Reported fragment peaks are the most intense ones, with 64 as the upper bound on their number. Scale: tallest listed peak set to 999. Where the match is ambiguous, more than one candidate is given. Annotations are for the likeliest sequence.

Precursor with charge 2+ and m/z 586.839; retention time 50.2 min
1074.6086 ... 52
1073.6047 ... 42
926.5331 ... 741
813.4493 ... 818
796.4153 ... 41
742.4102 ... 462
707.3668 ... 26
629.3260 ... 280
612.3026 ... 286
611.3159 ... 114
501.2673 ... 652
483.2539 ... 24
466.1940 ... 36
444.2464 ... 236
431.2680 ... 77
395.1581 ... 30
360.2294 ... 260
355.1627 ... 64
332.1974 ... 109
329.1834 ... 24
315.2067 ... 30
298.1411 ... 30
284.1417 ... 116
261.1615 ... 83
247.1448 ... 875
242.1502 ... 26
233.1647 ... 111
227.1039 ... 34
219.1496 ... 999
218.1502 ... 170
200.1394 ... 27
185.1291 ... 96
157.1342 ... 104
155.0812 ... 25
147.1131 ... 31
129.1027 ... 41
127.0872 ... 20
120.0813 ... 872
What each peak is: y1 = 147.1131, y2 = 218.1502, y4 = 444.2464, y5 = 501.2673, y6 = 629.3260, y7 = 742.4102, y8 = 813.4493, y9 = 926.5331, y10 = 1073.6047, b2 = 247.1448, b3 = 360.2294, b4 = 431.2680, y1-H2O = 129.1027, y2-H2O = 200.1394, y3-H2O = 329.1834, y5-H2O = 483.2539, y6-H2O = 611.3159, y6-NH3 = 612.3026, y8-NH3 = 796.4153, a2 = 219.1496, int GP-CO = 127.0872, int GP = 155.0812, int LA-CO = 157.1342, int LA = 185.1291, int PE = 227.1039, int FL-CO = 233.1647, int LQ = 242.1502, int FL = 261.1615, int PEA = 298.1411, int FLA = 332.1974, int GPEA = 355.1627, Imm-F = 120.0813, y10 13C = 1074.6086
Top candidate: VFLALQGPEAK [secure, 99%]
PTMs: none | Molecular formula: C55H89N13O15 | Calculated monoisotopic mass: 1171.6601 Da | Matched intensity: 97% | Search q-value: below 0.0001 | Order not fixed by the main ion series: P8-E9

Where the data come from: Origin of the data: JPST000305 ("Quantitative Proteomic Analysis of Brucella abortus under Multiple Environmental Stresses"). Sample source (organism): Brucella abortus. Cleavage enzyme: trypsin. Acquisition instrument: Q Exactive.